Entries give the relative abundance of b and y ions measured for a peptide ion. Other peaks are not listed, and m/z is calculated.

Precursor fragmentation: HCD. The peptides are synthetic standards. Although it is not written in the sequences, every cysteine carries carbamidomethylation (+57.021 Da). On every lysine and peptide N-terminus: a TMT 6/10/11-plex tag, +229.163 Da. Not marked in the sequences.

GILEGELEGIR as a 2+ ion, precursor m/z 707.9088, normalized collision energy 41
175.12 = 100 "y1", 345.22 = 92 "y3", 828.47 = 80 "b6", 287.19 = 79 "b1",
400.28 = 66 "b2", 513.36 = 43 "b3", 642.40 = 40 "b4", 773.42 = 39 "y7",
699.42 = 36 "b5", 587.35 = 34 "y5", 941.55 = 17 "b7", 1015.54 = 16 "y9",
288.20 = 12 "y2", 902.46 = 12 "y8", 1127.61 = 12 "b9", 1070.59 = 11 "b8",
1128.63 = 10 "y10", 474.27 = 9 "y4", 716.39 = 3 "y6"

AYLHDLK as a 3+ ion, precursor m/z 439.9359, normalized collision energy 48
301.21 = 100 "b1", 464.27 = 78 "b2", 376.28 = 25 "y1", 577.35 = 18 "b3",
489.36 = 16 "y2", 604.39 = 7 "y3", 357.71 = 1 "b4(2+)", 415.22 = 1 "b5(2+)"

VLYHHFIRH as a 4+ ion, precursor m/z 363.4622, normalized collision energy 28
329.24 = 100 "b1", 442.32 = 83 "b2", 572.33 = 80 "y4", 355.20 = 65 "y5(2+)",
709.39 = 57 "y5", 156.08 = 55 "y1", 423.73 = 46 "y6(2+)", 605.39 = 45 "b3",
286.67 = 34 "y4(2+)", 742.44 = 28 "b4", 425.26 = 27 "y3", 505.26 = 22 "y7(2+)",
312.18 = 21 "y2", 440.26 = 14 "b5(2+)", 432.59 = 11 "b8(3+)", 282.82 = 7 "y6(3+)",
513.79 = 5 "b6(2+)", 561.80 = 5 "y8(2+)", 371.73 = 4 "b4(2+)", 337.18 = 3 "y7(3+)",
237.13 = 2 "y5(3+)", 570.33 = 2 "b7(2+)", 846.45 = 2 "y6", 374.87 = 1 "y8(3+)"

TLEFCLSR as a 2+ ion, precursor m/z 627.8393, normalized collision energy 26
573.34 = 100 "b3", 682.33 = 99 "y5", 175.12 = 61 "y1", 924.46 = 61 "y7",
331.22 = 53 "b1", 993.53 = 51 "b6", 880.44 = 50 "b5", 1080.56 = 45 "b7",
720.41 = 31 "b4", 444.30 = 22 "b2", 811.38 = 20 "y6", 262.15 = 7 "y2",
375.24 = 4 "y3"

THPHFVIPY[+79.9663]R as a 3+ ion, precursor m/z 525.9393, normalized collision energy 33
468.28 = 100 "b2", 351.70 = 76 "b4(2+)", 874.42 = 64 "y6", 727.35 = 57 "y5",
515.20 = 55 "y3", 425.23 = 53 "b5(2+)", 628.29 = 43 "y4", 474.77 = 38 "b6(2+)",
554.77 = 31 "y8(2+)", 506.24 = 18 "y7(2+)", 331.22 = 14 "b1", 175.12 = 11 "y1",
531.31 = 10 "b7(2+)", 702.39 = 6 "b4", 1011.48 = 5 "y7", 565.33 = 3 "b3",
234.64 = 2 "b2(2+)", 258.10 = 2 "y3(2+)", 418.15 = 2 "y2", 283.17 = 1 "b3(2+)",
314.65 = 1 "y4(2+)", 1108.53 = 1 "y8"

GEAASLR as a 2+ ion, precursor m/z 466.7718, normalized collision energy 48
175.12 = 100 "y1", 487.27 = 86 "b3", 558.31 = 69 "b4", 416.23 = 66 "b2",
645.34 = 29 "b5", 517.31 = 21 "y5", 287.19 = 13 "b1", 646.35 = 12 "y6",
288.20 = 10 "y2", 446.27 = 6 "y4", 375.24 = 5 "y3"

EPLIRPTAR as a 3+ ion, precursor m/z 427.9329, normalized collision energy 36
462.29 = 100 "y8(2+)", 444.26 = 94 "y4", 359.21 = 83 "b1", 569.35 = 82 "b3",
175.12 = 58 "y1", 456.27 = 42 "b2", 419.77 = 21 "b5(2+)", 518.82 = 19 "b7(2+)",
682.43 = 15 "b4", 554.34 = 12 "b8(2+)", 222.63 = 11 "y4(2+)", 347.20 = 10 "y3",
357.22 = 10 "y6(2+)", 246.16 = 6 "y2", 923.58 = 3 "y8", 300.68 = 2 "y5(2+)",
413.77 = 2 "y7(2+)", 468.30 = 2 "b6(2+)", 713.44 = 2 "y6", 600.36 = 1 "y5"